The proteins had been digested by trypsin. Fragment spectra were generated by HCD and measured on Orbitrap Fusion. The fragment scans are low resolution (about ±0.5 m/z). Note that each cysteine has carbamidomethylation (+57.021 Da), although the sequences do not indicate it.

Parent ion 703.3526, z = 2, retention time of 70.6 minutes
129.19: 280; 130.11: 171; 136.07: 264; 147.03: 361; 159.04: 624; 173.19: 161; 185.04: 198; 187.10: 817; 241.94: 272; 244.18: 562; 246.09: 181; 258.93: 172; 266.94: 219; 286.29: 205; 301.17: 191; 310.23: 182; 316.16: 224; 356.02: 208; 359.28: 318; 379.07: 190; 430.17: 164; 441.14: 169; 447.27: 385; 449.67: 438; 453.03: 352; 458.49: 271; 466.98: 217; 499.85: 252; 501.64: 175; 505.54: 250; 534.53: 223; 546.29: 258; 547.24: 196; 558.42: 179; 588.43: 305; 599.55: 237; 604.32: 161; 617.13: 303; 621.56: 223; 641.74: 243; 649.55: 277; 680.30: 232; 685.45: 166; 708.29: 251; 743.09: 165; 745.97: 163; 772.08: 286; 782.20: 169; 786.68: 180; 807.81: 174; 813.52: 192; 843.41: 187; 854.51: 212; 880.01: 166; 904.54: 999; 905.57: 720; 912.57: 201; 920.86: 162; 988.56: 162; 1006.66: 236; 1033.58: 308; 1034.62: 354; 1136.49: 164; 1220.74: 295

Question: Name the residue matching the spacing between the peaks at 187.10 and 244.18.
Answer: With a residue mass of 57.02, glycine (G) matches the gap of 57.08.

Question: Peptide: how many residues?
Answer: Residues: 12.

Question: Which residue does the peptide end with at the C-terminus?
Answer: It is lysine (K).

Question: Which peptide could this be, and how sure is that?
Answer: DAGEEPWYVLVK (secure, 99%)

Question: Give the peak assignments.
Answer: 129.19: y1-H2O, 136.07: imm(Y), 147.03: y1, 187.10: b2, 244.18: b3, 246.09: y2, 359.28: y3, 453.03: y7(2+), 458.49: y4, 904.54: y7, 905.57: y7 13C, 1033.58: y8

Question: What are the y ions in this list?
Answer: y1, y2, y3, y4, y7 and y8.

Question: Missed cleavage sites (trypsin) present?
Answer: No.

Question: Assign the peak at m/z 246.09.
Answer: mz=246.09; ion=y2; description=the last 2 residues (VK), charge 1+

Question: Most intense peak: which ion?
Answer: The peak at m/z 904.54 is assigned to y7, which represents the last 7 residues (PWYVLVK), charge 1+.